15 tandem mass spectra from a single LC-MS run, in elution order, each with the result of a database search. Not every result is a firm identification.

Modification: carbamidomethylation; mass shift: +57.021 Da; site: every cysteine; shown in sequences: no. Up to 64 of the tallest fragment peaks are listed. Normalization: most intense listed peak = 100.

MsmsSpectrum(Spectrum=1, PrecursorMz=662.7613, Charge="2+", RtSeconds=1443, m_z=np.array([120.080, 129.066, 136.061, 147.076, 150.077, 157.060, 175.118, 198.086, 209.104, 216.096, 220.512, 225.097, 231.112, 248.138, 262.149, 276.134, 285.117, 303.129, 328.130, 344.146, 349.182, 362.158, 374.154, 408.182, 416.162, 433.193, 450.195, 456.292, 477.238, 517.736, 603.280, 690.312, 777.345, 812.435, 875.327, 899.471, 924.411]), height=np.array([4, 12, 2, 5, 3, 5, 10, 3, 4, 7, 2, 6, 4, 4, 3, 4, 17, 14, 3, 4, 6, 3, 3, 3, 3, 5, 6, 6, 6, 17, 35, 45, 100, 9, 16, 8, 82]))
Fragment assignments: 777.35 -> y(8)-H3PO4, 924.41 -> y(9)-H3PO4, 690.31 -> y(7)-H3PO4, 603.28 -> y(6)-H3PO4, 285.12 -> b(3)-H2O, 875.33 -> y(8), 303.13 -> b(3), 175.12 -> y(1), 216.10 -> int(SQ), 349.18 -> y(3), 477.24 -> y(4), 450.20 -> b(4), 157.06 -> b(2)-H2O, 147.08 -> a(2), 276.13 -> int(QF), 248.14 -> int(QF-CO), 120.08 -> immonium F, 262.15 -> y(2), 198.09 -> int(SQ-H2O)
Best hit: SSQFSSGS(ph)QSSR 95%; else SSQFSS(ph)GSQSSR 5%
The doubt is over which residue is modified.
Error: -0.9 ppm
Intensity explained: 79%
Taxon: Homo sapiens

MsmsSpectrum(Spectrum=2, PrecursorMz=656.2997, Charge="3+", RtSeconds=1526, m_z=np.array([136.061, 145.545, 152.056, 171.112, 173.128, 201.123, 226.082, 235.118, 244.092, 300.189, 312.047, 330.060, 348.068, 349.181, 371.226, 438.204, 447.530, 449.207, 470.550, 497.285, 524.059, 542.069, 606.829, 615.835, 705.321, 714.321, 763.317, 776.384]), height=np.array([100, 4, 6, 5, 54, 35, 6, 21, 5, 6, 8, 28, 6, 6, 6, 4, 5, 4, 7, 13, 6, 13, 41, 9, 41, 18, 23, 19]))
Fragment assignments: 173.13 -> a(2), 201.12 -> b(2), 763.32 -> y(14)++, 776.38 -> y(7), 714.32 -> y(14)-H3PO4++, 300.19 -> b(3), 349.18 -> y(3), 371.23 -> b(4)
Best hit: SLVAAPHSSSSS(ph)PSKDSSR 40%; else SLVAAPHS(ph)SSSSPSKDSSR 10%; else SLVAAPHSSS(ph)SSPSKDSSR 10%; else SLVAAPHSS(ph)SSSPSKDSSR 10%
The doubt is over which residue is modified.

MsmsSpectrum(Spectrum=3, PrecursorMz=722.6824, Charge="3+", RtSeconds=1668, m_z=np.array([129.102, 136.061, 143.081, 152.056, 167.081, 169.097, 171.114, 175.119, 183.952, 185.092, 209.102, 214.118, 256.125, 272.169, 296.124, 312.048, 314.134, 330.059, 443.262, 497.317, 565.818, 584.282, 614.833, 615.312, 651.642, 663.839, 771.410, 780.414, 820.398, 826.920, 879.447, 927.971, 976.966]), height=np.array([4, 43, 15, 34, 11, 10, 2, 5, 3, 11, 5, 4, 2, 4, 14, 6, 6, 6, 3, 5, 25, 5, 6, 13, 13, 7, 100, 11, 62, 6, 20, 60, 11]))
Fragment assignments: 771.41 -> y(14)-H3PO4++, 820.40 -> y(14)++, 927.97 -> y(17)-H3PO4++, 879.45 -> y(16)-H3PO4++, 143.08 -> b(2), 296.12 -> int(PSE-H2O), 651.64 -> y(17)+++, 615.31 -> y(10)++, 167.08 -> int(PS-H2O), 976.97 -> y(17)++, 185.09 -> int(PS), 169.10 -> int(AP), 663.84 -> y(11)++, 314.13 -> int(PSE), 497.32 -> y(4), 175.12 -> y(1), 272.17 -> y(2), 214.12 -> b(3)
Best hit: AAAPSEPSEPSRPS(ph)PQPKPR 65%; else AAAPSEPSEPS(ph)RPSPQPKPR 25%
The doubt is over which residue is modified.
Taxon: Homo sapiens

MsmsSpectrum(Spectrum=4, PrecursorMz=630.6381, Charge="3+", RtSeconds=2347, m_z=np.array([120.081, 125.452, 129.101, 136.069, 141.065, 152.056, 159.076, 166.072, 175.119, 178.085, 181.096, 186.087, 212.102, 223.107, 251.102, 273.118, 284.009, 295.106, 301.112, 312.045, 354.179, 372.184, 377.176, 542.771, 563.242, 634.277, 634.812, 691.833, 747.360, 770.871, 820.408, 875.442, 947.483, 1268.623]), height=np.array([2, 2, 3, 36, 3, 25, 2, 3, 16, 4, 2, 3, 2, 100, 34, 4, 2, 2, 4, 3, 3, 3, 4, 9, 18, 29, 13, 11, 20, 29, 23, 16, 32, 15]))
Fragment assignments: 223.11 -> a(2), 251.10 -> b(2), 947.48 -> y(9), 634.28 -> y(6), 770.87 -> y(15)++, 820.41 -> y(16)++, 747.36 -> y(7), 563.24 -> y(5), 175.12 -> y(1), 1268.62 -> y(12), 634.81 -> y(12)++, 691.83 -> y(13)++, 542.77 -> y(10)++, 273.12 -> y(2)-NH3, 377.18 -> y(3), 372.18 -> int(VGTN), 141.07 -> int(GT-H2O), 159.08 -> int(GT), 212.10 -> int(NP)
Best hit: SYVGTNPSHSLLAGESDR 99%
Error: +0.5 ppm
Intensity explained: 77%
Taxon: Homo sapiens

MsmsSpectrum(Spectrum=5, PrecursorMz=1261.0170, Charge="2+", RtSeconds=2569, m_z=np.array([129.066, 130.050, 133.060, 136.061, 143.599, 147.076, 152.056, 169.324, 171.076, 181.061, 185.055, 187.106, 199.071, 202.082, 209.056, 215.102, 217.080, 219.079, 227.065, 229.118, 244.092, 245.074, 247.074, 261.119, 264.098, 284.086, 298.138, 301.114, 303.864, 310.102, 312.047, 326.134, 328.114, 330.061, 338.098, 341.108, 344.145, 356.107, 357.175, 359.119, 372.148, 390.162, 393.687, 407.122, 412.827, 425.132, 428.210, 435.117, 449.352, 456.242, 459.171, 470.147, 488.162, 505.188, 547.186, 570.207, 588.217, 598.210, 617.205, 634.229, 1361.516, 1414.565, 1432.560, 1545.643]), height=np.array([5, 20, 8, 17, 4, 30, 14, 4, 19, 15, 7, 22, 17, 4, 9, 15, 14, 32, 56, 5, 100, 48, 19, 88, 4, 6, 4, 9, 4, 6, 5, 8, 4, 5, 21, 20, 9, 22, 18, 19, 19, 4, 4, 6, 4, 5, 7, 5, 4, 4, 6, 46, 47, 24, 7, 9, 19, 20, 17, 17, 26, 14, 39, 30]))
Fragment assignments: 244.09 -> y(2)-NH3, 261.12 -> y(2), 227.07 -> int(ED-H2O), 245.07 -> int(ED), 488.16 -> y(4)-NH3, 1432.56 -> b(13), 219.08 -> a(2), 147.08 -> y(1), 1545.64 -> b(14), 1361.52 -> b(12), 505.19 -> y(4), 187.11 -> int(DV-CO), 130.05 -> y(1)-NH3, 341.11 -> int(DEN-H2O), 247.07 -> b(2), 359.12 -> int(DEN), 372.15 -> y(3)-H2O, 357.18 -> int(LQD), 617.21 -> y(5)-NH3, 634.23 -> y(5), 215.10 -> int(DV), 217.08 -> int(ED-CO), 301.11 -> int(QGD), 344.15 -> int(DVE), 326.13 -> int(DVE-H2O), 428.21 -> int(ALQD), 459.17 -> int(DVED), 129.07 -> y(1)-H2O, 229.12 -> int(VE), 390.16 -> y(3), 456.24 -> int(LQDV)
Best hit: DMQGDGEEQNKEALQDVEDENQ 90%
Error: +0.0 ppm
Intensity explained: 70%
Taxon: Homo sapiens

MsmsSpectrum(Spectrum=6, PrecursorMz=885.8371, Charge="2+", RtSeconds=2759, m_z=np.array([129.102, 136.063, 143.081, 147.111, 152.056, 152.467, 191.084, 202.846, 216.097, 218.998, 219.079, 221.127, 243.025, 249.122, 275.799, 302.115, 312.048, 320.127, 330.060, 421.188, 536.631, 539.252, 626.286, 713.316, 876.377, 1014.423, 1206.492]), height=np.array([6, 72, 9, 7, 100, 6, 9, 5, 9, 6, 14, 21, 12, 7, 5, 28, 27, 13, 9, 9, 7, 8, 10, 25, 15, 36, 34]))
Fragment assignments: 1206.49 -> y(12)-H3PO4, 302.12 -> b(3)-H2O, 713.32 -> y(7), 876.38 -> y(8), 219.08 -> b(2), 320.13 -> b(3), 626.29 -> y(6), 191.08 -> a(2), 539.25 -> y(5)
Best hit: SMTFSS(ph)SSYSSSGYGR 35%; else SMTFSSS(ph)SYSSSGYGR 25%; else SMTFSSSS(ph)YSSSGYGR 15%; else SMTFS(ph)SSSYSSSGYGR 15%
The doubt is over which residue is modified.
Taxon: Homo sapiens

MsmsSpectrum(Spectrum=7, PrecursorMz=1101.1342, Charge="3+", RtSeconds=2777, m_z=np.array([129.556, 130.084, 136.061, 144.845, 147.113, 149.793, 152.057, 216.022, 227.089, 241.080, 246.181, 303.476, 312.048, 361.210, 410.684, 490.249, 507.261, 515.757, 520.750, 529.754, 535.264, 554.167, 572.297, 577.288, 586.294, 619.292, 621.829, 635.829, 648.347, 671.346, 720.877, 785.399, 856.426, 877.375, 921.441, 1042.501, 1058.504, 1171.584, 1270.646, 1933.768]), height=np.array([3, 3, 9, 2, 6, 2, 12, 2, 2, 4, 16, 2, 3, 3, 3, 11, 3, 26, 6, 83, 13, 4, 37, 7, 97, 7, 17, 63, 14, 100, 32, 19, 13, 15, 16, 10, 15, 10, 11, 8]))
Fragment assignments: 635.83 -> y(11)++, 246.18 -> y(2), 1270.65 -> y(11), 147.11 -> y(1), 554.17 -> b(4), 130.08 -> y(1)-NH3
Best hit: ADT(ph)WDAKTLMECCRPDHGYTHDSRAVK isolated at M+1 50%; else T(ph)PCYHYFHCHCLARYIQHMEQELK 15%; else ADTWDAKT(ph)LMECCRPDHGYTHDSRAVK isolated at M+1 5%

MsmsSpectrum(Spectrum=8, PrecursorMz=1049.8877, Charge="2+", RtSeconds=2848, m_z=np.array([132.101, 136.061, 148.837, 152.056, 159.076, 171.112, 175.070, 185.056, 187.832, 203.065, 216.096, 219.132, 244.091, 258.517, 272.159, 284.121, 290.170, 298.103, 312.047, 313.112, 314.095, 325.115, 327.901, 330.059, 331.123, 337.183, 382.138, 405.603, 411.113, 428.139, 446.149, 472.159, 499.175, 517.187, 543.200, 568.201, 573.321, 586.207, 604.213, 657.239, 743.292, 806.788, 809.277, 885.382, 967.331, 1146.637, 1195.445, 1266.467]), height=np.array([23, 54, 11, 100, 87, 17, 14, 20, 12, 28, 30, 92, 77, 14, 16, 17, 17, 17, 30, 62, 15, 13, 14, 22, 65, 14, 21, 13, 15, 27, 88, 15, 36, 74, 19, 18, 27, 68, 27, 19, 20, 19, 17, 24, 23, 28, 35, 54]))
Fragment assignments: 219.13 -> y(2), 446.15 -> b(4), 159.08 -> int(AS), 244.09 -> int(QD), 517.19 -> b(5), 586.21 -> b(6)-H2O, 331.12 -> b(3), 313.11 -> b(3)-H2O, 499.18 -> b(5)-H2O, 216.10 -> int(SQ), 203.07 -> b(2), 428.14 -> b(4)-H2O, 604.21 -> b(6), 885.38 -> y(8), 132.10 -> y(1), 185.06 -> b(2)-H2O, 806.79 -> b(15)-H3PO4++, 657.24 -> b(7)-H2O, 171.11 -> int(VA), 290.17 -> y(3), 272.16 -> y(3)-H2O, 314.10 -> b(3)-NH3, 175.07 -> a(2)
Best hit: DSQDASAEQS(ph)DHDDEVASL 90%; else DSQDAS(ph)AEQSDHDDEVASL 5%
The doubt is over which residue is modified.
Error: -1.9 ppm
Intensity explained: 60%
Taxon: Homo sapiens

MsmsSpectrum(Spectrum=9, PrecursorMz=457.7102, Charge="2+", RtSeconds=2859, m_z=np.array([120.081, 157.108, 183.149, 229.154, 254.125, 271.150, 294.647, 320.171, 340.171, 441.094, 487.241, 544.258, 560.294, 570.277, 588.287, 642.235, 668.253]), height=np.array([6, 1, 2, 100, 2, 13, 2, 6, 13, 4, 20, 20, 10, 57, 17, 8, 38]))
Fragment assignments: 229.15 -> y(2), 668.25 -> b(5)-H2O, 487.24 -> b(4)-H3PO4, 588.29 -> b(5)-H3PO4, 271.15 -> b(2), 340.17 -> b(3)-H3PO4, 120.08 -> immonium F, 294.65 -> b(5)-H3PO4++, 254.13 -> b(2)-NH3
Best hit: RNS(ph)FTPL 99%
Error: -0.0 ppm
Intensity explained: 66%
Taxon: Homo sapiens

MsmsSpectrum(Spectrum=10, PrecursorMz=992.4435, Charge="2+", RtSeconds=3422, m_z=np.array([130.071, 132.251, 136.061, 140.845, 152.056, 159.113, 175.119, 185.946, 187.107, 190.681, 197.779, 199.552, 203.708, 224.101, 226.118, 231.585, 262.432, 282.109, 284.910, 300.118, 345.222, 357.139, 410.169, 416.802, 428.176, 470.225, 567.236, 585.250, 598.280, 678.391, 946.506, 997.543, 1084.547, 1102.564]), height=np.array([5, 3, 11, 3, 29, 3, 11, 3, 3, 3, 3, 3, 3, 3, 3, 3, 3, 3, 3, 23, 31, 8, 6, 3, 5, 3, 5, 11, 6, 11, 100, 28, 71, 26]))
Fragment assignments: 946.51 -> y(9), 345.22 -> y(3), 1102.56 -> y(11)-H3PO4, 300.12 -> int(PSD), 585.25 -> int(PSDGLD), 678.39 -> y(6), 175.12 -> y(1), 357.14 -> int(GPSD), 598.28 -> b(7), 410.17 -> b(5)-H2O, 428.18 -> b(5), 282.11 -> int(PSD-H2O), 226.12 -> b(3), 470.23 -> int(PSDGL)
Best hit: AGPSDGLDASS(ph)PGNSFVGLR 80%; else AGPSDGLDAS(ph)SPGNSFVGLR 10%
The doubt is over which residue is modified.
Taxon: Homo sapiens

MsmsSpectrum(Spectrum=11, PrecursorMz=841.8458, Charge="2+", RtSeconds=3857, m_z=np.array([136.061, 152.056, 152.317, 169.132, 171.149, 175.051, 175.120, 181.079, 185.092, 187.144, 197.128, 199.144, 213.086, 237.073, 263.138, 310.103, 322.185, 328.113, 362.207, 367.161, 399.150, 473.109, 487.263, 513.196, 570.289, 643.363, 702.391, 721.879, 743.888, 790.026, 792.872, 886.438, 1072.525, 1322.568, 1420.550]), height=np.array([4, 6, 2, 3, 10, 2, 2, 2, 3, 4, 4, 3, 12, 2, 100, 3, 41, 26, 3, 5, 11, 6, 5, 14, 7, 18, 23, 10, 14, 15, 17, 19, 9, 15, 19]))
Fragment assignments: 263.14 -> y(2), 328.11 -> b(3), 702.39 -> y(6), 886.44 -> y(8)-H3PO4, 1420.55 -> b(12), 1322.57 -> b(12)-H3PO4, 513.20 -> b(5), 213.09 -> b(2), 399.15 -> b(4), 1072.53 -> y(9)-H3PO4, 197.13 -> int(VP), 185.09 -> a(2), 362.21 -> y(3), 310.10 -> b(3)-H2O, 169.13 -> int(VP-CO)
Best hit: DPDANWDS(ph)PSRVPF 99%
Error: -0.2 ppm
Intensity explained: 60%
Taxon: Homo sapiens

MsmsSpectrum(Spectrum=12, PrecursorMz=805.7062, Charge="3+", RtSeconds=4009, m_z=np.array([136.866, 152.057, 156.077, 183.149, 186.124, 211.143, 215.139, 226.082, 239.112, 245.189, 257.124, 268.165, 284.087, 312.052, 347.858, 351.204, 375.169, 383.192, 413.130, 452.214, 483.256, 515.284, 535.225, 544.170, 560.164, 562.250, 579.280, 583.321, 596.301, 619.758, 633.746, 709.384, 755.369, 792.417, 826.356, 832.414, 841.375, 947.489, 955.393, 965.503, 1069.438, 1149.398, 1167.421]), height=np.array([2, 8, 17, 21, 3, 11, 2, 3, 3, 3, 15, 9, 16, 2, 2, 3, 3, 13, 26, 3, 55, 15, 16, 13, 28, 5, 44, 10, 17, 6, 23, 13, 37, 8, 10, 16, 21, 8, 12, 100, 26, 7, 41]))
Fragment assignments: 965.50 -> y(9), 483.26 -> y(9)++, 1167.42 -> b(11), 755.37 -> y(7), 1069.44 -> b(11)-H3PO4, 183.15 -> int(PL-CO), 156.08 -> y(1), 596.30 -> int(PLGDNV), 257.12 -> y(2), 383.19 -> int(PLGD), 955.39 -> b(10)-H3PO4, 211.14 -> int(PL), 826.36 -> b(9)-H3PO4, 583.32 -> y(5), 268.17 -> b(3), 947.49 -> y(9)-H2O, 351.20 -> b(4)-H2O, 239.11 -> y(2)-H2O, 215.14 -> int(LT)
Best hit: GPLTS(ph)GSDEENVALPLGDNVLTH 35%; else GPLTSGS(ph)DEENVALPLGDNVLTH 30%; else GPLT(ph)SGSDEENVALPLGDNVLTH 20%
The doubt is over which residue is modified.
Taxon: Homo sapiens

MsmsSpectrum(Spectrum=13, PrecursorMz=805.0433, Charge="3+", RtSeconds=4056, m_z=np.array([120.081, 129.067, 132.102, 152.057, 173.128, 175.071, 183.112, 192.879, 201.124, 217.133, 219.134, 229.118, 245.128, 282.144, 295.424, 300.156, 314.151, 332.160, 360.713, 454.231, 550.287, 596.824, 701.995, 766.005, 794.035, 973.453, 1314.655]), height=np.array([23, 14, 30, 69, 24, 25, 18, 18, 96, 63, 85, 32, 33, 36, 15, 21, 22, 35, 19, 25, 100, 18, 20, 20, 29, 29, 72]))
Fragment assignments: 550.29 -> y(5), 201.12 -> a(2), 219.13 -> y(2), 1314.66 -> b(12), 217.13 -> int(PF-CO), 282.14 -> b(3)-H2O, 332.16 -> int(SPF), 245.13 -> int(PF), 229.12 -> b(2), 132.10 -> y(1), 454.23 -> b(5)-H2O, 175.07 -> int(SS), 120.08 -> immonium F, 314.15 -> int(SPF-H2O), 300.16 -> b(3)
Best hit: EVAATEEDVTRLPS(ph)PTSPFSSL 60%; else EVAATEEDVTRLPSPTS(ph)PFSSL 25%
The doubt is over which residue is modified.
Taxon: Homo sapiens

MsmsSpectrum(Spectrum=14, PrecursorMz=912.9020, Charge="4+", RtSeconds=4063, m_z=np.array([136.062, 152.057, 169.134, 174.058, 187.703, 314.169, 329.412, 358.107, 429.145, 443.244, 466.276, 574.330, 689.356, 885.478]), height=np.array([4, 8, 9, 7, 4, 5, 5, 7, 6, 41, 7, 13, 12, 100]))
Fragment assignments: 885.48 -> b(8), 443.24 -> b(8)++, 358.11 -> y(3)
Best hit: TIRSAVEQHLFDVNNSGGQSSEDSESGTLSASS(ph)AT 5%; else TIRSAVEQHLFDVNNSGGQSSEDSESGTLSAS(ph)SAT 5%; else TIRSAVEQHLFDVNNSGGQSSEDSES(ph)GTLSASSAT 5%; else TIRSAVEQHLFDVNNSGGQSSEDS(ph)ESGTLSASSAT 5%
The doubt is over which residue is modified.

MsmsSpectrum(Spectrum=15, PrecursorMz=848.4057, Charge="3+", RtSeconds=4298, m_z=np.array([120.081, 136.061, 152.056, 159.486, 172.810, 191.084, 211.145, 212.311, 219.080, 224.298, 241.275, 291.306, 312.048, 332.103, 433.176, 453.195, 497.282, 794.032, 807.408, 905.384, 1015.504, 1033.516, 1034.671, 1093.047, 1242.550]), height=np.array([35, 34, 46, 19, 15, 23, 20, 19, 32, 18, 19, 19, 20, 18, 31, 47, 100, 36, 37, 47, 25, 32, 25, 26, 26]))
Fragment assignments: 497.28 -> y(4), 905.38 -> y(8), 453.20 -> y(8)++, 807.41 -> y(8)-H3PO4, 219.08 -> b(2), 1033.52 -> y(10)-H3PO4, 433.18 -> b(4), 191.08 -> a(2), 211.15 -> int(IP), 332.10 -> int(NGC)
Best hit: SMVDIPIVLINGCPEPGSS(ph)PPQR 50%; else SMVDIPIVLINGCPEPGS(ph)SPPQR 10%
The doubt is over which residue is modified.

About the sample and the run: The biological material was derived from Homo sapiens. Urea lysis, trypsin digestion, Oasis HLB desalting, TiO2 phosphopeptide enrichment; LC-MS/MS on Dionex UltiMate 3000 with Q Exactive Plus, 60 min gradient, data-dependent HCD acquisition. The sample: material: cancer cell line. The digest was prepared with trypsin. Acquisition instrument: Q Exactive Plus.